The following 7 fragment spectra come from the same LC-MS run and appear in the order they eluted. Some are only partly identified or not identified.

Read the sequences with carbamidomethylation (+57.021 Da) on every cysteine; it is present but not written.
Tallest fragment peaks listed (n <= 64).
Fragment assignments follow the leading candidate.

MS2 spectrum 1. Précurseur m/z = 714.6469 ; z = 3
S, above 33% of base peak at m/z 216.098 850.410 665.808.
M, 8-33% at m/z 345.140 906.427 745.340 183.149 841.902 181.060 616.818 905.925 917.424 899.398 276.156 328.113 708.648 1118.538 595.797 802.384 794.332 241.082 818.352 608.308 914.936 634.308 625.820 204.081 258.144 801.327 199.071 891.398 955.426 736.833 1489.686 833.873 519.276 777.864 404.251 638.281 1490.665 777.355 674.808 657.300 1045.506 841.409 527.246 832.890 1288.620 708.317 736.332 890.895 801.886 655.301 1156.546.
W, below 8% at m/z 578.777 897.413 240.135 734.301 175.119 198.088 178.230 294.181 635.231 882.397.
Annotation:
198.088 → b2-H2O
199.071 → b2-NH3
216.098 → b2
258.144 → y2-H2O
276.156 → y2
328.113 → b3-NH3
345.140 → b3
404.251 → y3
519.276 → y4
527.246 → int. PISND
634.308 → y5
655.301 → int. PISNDQ
708.648 → prec-H2O+++
745.340 → y13-H3PO4++
794.332 → y13++
801.886 → y14-H3PO4++
802.384 → y14-H3PO4++ M+1
818.352 → y7-H3PO4
850.410 → y15-H3PO4++
899.398 → y15++
914.936 → y16-H3PO4++
917.424 → y8-H3PO4
1489.686 → y13-H3PO4
Putative IDs:
- SQEPISNDQKVS[Phospho]DDDKEK: 99%
Protein match: Protein LYRIC (Mtdh, Q80WJ7)
Position in protein: 412-429
Order taken from the database: S1-Q2, P4-I5, S6-D13, E17-K18

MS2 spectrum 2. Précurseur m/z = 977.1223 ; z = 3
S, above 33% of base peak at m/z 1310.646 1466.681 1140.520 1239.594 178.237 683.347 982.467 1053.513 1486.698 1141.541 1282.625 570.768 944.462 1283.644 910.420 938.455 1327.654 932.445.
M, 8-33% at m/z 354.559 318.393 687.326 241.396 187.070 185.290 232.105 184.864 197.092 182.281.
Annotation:
187.070 → b2
570.768 → b12++
683.347 → y6
944.462 → prec-H3PO4+++
982.467 → y9
1053.513 → y10
1140.520 → b12
1239.594 → b13
1310.646 → b14
1466.681 → b16-H3PO4
Putative IDs:
- GEATAERPGEAAVASS[Phospho]PSKANGQENGHVK: 65%
- GEATAERPGEAAVAS[Phospho]SPSKANGQENGHVK: 15%
- GEATAERPGEAAVASSPS[Phospho]KANGQENGHVK: 10%
The site of the modification is ambiguous.
Protein match: Myristoylated alanine-rich C-kinase substrate (Marcks, P26645)
Position in protein: 12-40

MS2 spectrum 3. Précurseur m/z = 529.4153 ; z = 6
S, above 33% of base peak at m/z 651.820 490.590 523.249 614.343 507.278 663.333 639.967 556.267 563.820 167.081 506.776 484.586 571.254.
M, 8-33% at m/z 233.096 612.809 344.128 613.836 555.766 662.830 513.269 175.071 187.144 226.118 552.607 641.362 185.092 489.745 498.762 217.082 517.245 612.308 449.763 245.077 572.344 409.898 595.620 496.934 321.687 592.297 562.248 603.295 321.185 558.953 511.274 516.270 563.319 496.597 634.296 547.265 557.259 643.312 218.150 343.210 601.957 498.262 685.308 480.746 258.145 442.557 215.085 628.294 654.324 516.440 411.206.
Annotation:
175.071 → a2
258.145 → y2-NH3
562.248 → b10-H2O++
571.254 → b10++
592.297 → y5
603.295 → y11++
639.967 → y17+++
643.312 → y12-NH3++
651.820 → y12++
685.308 → b12++
Putative IDs:
- DSVMHQKDEALDEENKPGGQQDKTSEQK: 60%
- anything else: 40%

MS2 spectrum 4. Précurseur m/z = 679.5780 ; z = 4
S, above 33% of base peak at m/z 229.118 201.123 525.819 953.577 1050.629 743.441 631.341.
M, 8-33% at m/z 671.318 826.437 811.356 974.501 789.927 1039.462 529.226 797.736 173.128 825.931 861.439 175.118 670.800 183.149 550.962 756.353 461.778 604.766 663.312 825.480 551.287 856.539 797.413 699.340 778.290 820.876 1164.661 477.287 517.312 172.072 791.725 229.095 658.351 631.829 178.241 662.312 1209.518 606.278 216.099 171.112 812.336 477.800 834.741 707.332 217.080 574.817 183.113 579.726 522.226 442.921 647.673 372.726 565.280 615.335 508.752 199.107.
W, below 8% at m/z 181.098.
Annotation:
171.112 → int. PT-CO
181.098 → int. PT-H2O
199.107 → int. PT
201.123 → a2
217.080 → int. SE
229.118 → b2
477.287 → y8++
525.819 → y9++
529.226 → int. PTSEN
743.441 → y6
778.290 → int. PRQNS[Phospho]D
789.927 → y14++
953.577 → y8
1039.462 → b9-H3PO4
1050.629 → y9
Putative IDs:
- VEMPRQNS[Phospho]DPTSENPPLPTRIEK: 90%
Protein match: Traf2 and NCK-interacting protein kinase (Tnik, P83510)
Position in protein: 604-626
Order taken from the database: V1-E2, M3-D9, P10-N14, P16-L17, P18-K23

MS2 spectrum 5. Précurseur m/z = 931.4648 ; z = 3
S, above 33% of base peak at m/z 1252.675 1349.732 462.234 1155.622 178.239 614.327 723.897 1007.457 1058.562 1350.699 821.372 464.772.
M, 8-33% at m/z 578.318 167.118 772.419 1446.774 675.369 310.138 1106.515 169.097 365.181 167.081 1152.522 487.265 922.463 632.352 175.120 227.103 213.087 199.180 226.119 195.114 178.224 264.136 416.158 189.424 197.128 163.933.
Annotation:
167.118 → int. PP-CO
169.097 → int. PA
195.114 → int. PP
213.087 → b2-H3PO4
227.103 → int. PE
310.138 → b3-H3PO4
578.318 → y11++
632.352 → y6
675.369 → y13++
723.897 → y14++
772.419 → y15++
1058.562 → y10
1155.622 → y11
1252.675 → y12
1349.732 → y13
1446.774 → y14
Putative IDs:
- ET[Phospho]PAPPPSTPPPPPPPPPEISPSTSLK: 40%
- ETPAPPPST[Phospho]PPPPPPPPPEISPSTSLK: 30%
- ETPAPPPS[Phospho]TPPPPPPPPPEISPSTSLK: 15%
The site of the modification is ambiguous.
Protein match: KN motif and ankyrin repeat domain-containing protein 4 (Kank4, Q6P9J5)
Position in protein: 631-657

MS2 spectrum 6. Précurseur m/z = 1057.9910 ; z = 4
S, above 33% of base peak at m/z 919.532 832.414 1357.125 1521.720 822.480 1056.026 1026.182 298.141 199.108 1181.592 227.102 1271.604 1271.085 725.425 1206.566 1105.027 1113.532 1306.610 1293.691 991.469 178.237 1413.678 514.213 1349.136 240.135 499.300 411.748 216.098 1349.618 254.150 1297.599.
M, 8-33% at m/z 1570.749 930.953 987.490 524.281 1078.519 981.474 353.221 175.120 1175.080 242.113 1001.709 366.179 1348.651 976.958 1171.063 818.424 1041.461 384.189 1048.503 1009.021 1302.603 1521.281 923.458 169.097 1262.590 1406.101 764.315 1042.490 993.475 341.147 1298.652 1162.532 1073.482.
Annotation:
175.120 → y1
254.150 → b5-H2O++
298.141 → int. PEA
366.179 → int. DHL
499.300 → y4
514.213 → int. PEATD
818.424 → y7
832.414 → y14++
930.953 → y16-H3PO4++
981.474 → y8
987.490 → y17-H3PO4++
991.469 → b9
1056.026 → y18-H3PO4++
1105.027 → y18++
1113.532 → y19-H3PO4++
1162.532 → y19++
1171.063 → y20-H3PO4++
1181.592 → y10
1206.566 → y21-H3PO4++
1271.085 → y22-H3PO4++
1306.610 → y23-H3PO4++
1357.125 → y24-H3PO4++
1406.101 → y24++
1413.678 → y25-H3PO4++
1570.749 → y28-H3PO4++
Putative IDs:
- VKPEATDSYVSQLTAEADDHLQS[Phospho]PNRDSLYTSMPNLR: 90%
Protein match: Adhesion G protein-coupled receptor L2 (Adgrl2, Q8JZZ7)
Position in protein: 1371-1407
Order taken from the database: V1-Y9, V10-L13, T14-D18, H20-S23, P24-D27, S28-L29, T31-M33, P34-L36

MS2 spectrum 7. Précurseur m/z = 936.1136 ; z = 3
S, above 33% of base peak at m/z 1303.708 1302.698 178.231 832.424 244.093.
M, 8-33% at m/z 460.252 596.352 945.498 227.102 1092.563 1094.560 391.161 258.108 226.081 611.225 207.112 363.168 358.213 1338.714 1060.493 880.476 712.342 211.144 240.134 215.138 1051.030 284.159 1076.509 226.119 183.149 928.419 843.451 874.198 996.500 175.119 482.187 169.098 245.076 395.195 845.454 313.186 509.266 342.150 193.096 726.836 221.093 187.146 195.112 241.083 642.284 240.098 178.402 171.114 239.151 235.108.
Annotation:
175.119 → y1
244.093 → b3-H2O
358.213 → int. PLF
391.161 → b4-H2O
460.252 → y4
832.424 → y8
945.498 → y9
1051.030 → y19-NH3++
1092.563 → y10
1302.698 → y12
1303.708 → y12 M+1
Putative IDs:
- SSSFIS[Phospho]SIDDEQKPLFLGTVDSTPR: 30%
- SSSFISS[Phospho]IDDEQKPLFLGTVDSTPR: 25%
- S[Phospho]SSFISSIDDEQKPLFLGTVDSTPR: 15%
- SSS[Phospho]FISSIDDEQKPLFLGTVDSTPR: 10%
- anything else: 20%
The site of the modification is ambiguous.

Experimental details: Sampled organism(s): Mus musculus. The sample: strain: C57; material: sensorimotor cortex homogenate; treatment: alpha-synuclein preformed fibrils; time: 3 months post-injection; extract: phosphopeptide enrichment (PolyMAC). The protease used was trypsin. Spectra were recorded on Orbitrap Fusion Lumos using HCD fragmentation.